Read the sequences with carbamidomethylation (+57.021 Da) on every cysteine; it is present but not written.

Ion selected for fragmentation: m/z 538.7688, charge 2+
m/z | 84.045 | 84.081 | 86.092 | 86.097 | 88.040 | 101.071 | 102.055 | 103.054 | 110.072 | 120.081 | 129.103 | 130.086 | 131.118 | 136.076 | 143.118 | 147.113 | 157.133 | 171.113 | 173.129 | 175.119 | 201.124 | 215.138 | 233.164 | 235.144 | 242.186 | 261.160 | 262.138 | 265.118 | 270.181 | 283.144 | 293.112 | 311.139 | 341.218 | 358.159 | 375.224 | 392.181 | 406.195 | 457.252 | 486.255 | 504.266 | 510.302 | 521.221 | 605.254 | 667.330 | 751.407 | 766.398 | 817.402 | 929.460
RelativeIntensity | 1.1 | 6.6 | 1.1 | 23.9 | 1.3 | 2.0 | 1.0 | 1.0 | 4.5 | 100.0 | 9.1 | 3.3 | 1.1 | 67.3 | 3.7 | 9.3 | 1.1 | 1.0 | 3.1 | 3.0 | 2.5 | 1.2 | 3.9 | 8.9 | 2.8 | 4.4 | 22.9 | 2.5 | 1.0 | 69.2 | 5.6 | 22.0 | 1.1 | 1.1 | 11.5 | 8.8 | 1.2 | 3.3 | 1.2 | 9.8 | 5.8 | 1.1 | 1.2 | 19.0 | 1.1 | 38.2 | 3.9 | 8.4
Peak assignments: E-H2O immonium 84.045; K-NH3 immonium 84.081; L/I immonium 86.097; D immonium 88.040; E immonium 102.055; F immonium 120.081; y1-H2O 129.103; y1-NH3 130.086; Y immonium 136.076; y1 147.113; y2 262.138; internal YE-CO 265.118; a2 283.144; internal YE 293.112; b2 311.139; internal ELD 358.159; y3 375.224; internal VYE 392.181; internal YEL 406.195; y4-H2O 486.255; y4 504.266; internal YELD 521.221; y5 667.330; y6 766.398; y7 929.460
Call: FYVYELDK
Match confidence: 99%
Error: +0.4 ppm; Share of listed intensity explained: 88%; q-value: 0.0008; Observed mass: 1075.523 Da; Specificity: one end was not made by the enzyme

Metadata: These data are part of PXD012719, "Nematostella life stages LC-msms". This sample is of Nematostella vectensis origin. Digest: trypsin. The peptides were measured on Q Exactive. Processing: isotope clusters collapsed and converted to charge 1; other peaks left as measured.